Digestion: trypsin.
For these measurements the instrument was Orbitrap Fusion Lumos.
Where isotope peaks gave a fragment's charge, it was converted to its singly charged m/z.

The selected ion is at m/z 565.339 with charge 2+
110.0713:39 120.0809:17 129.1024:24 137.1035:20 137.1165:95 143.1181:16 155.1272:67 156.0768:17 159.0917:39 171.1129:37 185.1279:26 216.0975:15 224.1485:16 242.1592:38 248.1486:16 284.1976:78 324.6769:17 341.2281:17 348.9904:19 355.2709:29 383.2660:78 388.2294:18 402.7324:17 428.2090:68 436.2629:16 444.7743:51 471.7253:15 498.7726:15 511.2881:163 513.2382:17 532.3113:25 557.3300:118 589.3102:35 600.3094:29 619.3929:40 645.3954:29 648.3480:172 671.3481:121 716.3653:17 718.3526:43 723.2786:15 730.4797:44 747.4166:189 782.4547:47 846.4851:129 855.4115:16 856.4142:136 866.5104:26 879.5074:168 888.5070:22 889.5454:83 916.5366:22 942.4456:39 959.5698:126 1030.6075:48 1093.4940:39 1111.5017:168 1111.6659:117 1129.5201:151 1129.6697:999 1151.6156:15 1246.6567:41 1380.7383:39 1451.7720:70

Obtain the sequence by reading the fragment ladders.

Neutral precursor mass: 1128.663 Da, from m/z 565.339 at charge 2+.

The y ladder begins at 19.018 (water plus a proton) and is read from the C-terminus:
y1 185.1279: +166.1101 = R(+10.01)
y(n) 511.2881: +326.1602 = a gap of unknown composition
y(n) 648.3480: +137.0599 = H
y(n) 747.4166: +99.0686 = V
y(n) 846.4851: +99.0685 = V
y(n) 959.5698: +113.0847 = L/I
y(n) 1030.6075: +71.0377 = A
From the last y ion to the intact peptide (MH+): 99.06 = V

b series, reading in from the N-terminus, initial value a proton (1.007):
b2 171.1129: +170.1056 = tentatively A + V, or G + L/I, order unknown
b3 284.1976: +113.0847 = L/I
b4 383.2660: +99.0684 = V
b6 619.3929: +236.1269 = tentatively H + V, order unknown

These steps get as far as VALVVH[326.1602]R(+10), leaving the gaps open. L = Leu or Ile.

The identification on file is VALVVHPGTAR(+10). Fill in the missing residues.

Gap 326.1602 -> PGTA (326.159)
Peptide mass: 1128.664 Da (calculated).

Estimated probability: 99%
Peak labels:
y1	185.1279
y5	511.2881
y6	648.3480
y6 2+	324.6769
y7	747.4166
y8	846.4851
y9	959.5698
y10	1030.6075
b2	171.1129
b3	284.1976
b4	383.2660
b6	619.3929
a2	143.1181
a4	355.2709
parent	1129.6697
imm H	110.0713